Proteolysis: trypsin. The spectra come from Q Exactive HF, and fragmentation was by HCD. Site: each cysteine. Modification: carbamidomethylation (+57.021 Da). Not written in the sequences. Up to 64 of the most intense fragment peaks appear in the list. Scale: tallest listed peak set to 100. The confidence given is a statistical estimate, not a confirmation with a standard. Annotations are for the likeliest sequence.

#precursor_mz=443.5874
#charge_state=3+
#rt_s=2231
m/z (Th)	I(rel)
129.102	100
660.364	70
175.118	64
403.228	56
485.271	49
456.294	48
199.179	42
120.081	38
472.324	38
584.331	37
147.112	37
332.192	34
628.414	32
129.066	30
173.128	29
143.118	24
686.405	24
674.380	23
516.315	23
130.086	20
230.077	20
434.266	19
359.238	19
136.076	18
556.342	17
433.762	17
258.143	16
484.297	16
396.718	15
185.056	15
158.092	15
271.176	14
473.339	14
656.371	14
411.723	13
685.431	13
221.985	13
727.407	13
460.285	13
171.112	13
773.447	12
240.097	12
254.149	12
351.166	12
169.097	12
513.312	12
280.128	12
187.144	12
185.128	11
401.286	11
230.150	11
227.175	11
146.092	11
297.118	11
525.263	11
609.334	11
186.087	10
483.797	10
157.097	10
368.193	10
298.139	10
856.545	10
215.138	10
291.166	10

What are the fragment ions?
ion	m/z
y1	147.112
y3	332.192
y4	403.228
y5	516.315
y7	674.380
b5	485.271
y1-H2O	129.102
y1-NH3	130.086
y2-NH3	258.143
y7-H2O	656.371
y8-H2O	727.407
b2-NH3	169.097

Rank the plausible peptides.
KGLGEVAGTIAGQK
Match confidence: 99%

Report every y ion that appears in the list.
y1, y3, y4, y5 and y7.

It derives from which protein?
N(6)-adenosine-methyltransferase catalytic subunit METTL3 (Mettl3, Q8C3P7), residues 164 to 177.